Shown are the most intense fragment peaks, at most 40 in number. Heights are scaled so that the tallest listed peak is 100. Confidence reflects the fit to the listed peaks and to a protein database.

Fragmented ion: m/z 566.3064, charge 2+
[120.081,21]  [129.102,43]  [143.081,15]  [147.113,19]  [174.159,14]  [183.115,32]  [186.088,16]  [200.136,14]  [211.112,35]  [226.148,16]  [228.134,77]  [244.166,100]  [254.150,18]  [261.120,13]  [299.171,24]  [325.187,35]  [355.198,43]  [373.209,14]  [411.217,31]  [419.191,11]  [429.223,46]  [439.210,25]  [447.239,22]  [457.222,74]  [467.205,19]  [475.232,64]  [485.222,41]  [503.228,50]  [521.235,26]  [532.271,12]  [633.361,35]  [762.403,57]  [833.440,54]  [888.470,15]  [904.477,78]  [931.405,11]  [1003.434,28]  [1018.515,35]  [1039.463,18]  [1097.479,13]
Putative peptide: LNAAEFIEPK (almost certain)
Modified residues: none
Formula: C52H82N12O16
Theoretical neutral mass: 1130.5972 Da
Share of listed intensity explained: 49%
Cleavages seen: 8 of 9
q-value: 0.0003
Precursor neutral mass: 1130.598 Da
Labelled peaks:
[120.081,21][imm(F)]  [129.102,43][y1-H2O]  [143.081,15][internal AA]  [147.113,19][y1]  [174.159,14][unknown]  [183.115,32][unknown]  [186.088,16][internal NA]  [200.136,14][unknown]  [211.112,35][unknown]  [226.148,16][unknown]  [228.134,77][b2]  [244.166,100][y2]  [254.150,18][unknown]  [261.120,13][unknown]  [299.171,24][b3]  [325.187,35][unknown]  [355.198,43][y3-H2O]  [373.209,14][y3]  [411.217,31][unknown]  [419.191,11][internal AAEF]  [429.223,46][unknown]  [439.210,25][unknown]  [447.239,22][unknown]  [457.222,74][unknown]  [467.205,19][unknown]  [475.232,64][unknown]  [485.222,41][unknown]  [503.228,50][unknown]  [521.235,26][unknown]  [532.271,12][unknown]  [633.361,35][y5]  [762.403,57][y6]  [833.440,54][y7]  [888.470,15][unknown]  [904.477,78][y8]  [931.405,11][unknown]  [1003.434,28][unknown]  [1018.515,35][y9]  [1039.463,18][unknown]  [1097.479,13][unknown]

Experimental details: The sample was digested using trypsin.